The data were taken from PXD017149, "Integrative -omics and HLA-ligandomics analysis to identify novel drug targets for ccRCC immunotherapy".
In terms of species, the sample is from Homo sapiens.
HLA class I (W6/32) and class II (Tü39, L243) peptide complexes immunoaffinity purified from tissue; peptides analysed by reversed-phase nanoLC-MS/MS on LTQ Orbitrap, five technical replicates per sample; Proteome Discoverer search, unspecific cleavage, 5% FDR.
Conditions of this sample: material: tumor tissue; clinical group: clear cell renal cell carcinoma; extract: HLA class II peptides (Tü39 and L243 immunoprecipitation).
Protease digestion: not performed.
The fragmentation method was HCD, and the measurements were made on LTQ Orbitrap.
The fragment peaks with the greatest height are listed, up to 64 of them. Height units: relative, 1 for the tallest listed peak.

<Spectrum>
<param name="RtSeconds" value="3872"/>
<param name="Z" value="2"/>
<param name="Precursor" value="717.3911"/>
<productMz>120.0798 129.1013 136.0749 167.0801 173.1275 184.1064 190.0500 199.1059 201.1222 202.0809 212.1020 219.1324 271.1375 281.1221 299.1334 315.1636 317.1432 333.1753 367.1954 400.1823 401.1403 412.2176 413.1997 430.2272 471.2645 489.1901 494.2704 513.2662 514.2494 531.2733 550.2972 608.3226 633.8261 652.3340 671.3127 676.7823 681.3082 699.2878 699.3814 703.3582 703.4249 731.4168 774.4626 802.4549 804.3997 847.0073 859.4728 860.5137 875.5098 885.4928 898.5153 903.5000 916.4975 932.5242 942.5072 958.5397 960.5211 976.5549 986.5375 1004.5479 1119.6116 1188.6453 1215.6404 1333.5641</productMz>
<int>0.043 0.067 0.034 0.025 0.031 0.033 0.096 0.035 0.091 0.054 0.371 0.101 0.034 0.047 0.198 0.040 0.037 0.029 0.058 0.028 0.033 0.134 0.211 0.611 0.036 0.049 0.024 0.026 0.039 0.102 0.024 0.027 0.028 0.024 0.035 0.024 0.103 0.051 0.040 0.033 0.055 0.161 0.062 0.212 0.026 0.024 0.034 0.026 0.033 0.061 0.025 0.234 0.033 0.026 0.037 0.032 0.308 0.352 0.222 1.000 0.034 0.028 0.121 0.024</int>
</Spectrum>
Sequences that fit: {"SNLRFLATTPNSL": "confident, 99%"}
Formula: C63H104N18O20
Error: +0.2 ppm
Explained intensity: 77%
Cleavages seen: 9 of 12
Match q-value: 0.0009
From protein: Fibronectin (FN1, P02751)
Species: Homo sapiens
Measured neutral mass: 1432.768 Da
Order not fixed by the main ion series: S1-N2, F5-L6, S12-L13
Explained peaks: 1004.5479 (b9); 430.2272 (y4); 212.1020 (internal PN); 976.5549 (a9); 903.5000 (b8); 986.5375 (b9-H2O); 802.4549 (b7); 413.1997 (y4-NH3); 299.1334 (internal PNS); 731.4168 (b6); 412.2176 (y4-H2O); 1215.6404 (b11); 531.2733 (y5); 219.1324 (y2); 201.1222 (y2-H2O); 774.4626 (a7); 885.4928 (b8-H2O); 703.4249 (a6); 202.0809 (b2); 281.1221 (internal PNS-H2O); 120.0798 (imm. F); 315.1636 (b3); 514.2494 (y5-NH3); 471.2645 (b4); 199.1059 (internal TP); 1119.6116 (y10); 875.5098 (a8); 703.3582 (y7); 184.1064 (internal PN-CO); 333.1753 (y3); 400.1823 (internal TPNS); 608.3226 (b11^2); 513.2662 (y5-H2O)